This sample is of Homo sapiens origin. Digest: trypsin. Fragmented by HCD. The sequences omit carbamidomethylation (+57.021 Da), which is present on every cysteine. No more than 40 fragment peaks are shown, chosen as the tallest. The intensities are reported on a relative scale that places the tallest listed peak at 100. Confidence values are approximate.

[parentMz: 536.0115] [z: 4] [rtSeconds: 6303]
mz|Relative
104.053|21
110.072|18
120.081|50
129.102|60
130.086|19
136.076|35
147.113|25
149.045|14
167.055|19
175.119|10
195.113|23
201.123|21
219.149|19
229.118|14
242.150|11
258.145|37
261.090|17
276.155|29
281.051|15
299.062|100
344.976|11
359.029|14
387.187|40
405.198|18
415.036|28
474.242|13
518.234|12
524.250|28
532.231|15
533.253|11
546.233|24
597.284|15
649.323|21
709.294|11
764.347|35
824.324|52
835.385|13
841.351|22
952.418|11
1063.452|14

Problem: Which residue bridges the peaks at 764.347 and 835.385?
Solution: The residue matching the gap of 71.038 is alanine (A), residue mass 71.037.

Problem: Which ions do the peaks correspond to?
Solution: 147.113 y1, 276.155 y2, 405.198 y3, 649.323 y5, 764.347 y6, 835.385 y7, 546.233 b4, 709.294 b5, 824.324 b6, 952.418 b7, 533.253 b8++, 597.284 b9++, 129.102 y1-H2O, 130.086 y1-NH3, 258.145 y2-H2O, 387.187 y3-H2O, 524.250 b8-H2O++, 201.123 internal DL-CO, 229.118 internal DL, 242.150 internal IQ, 261.090 internal ME, 104.053 imm. M, 136.076 imm. Y

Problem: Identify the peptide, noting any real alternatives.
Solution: MREEYDKIQIADLMEEK (prob. 99%)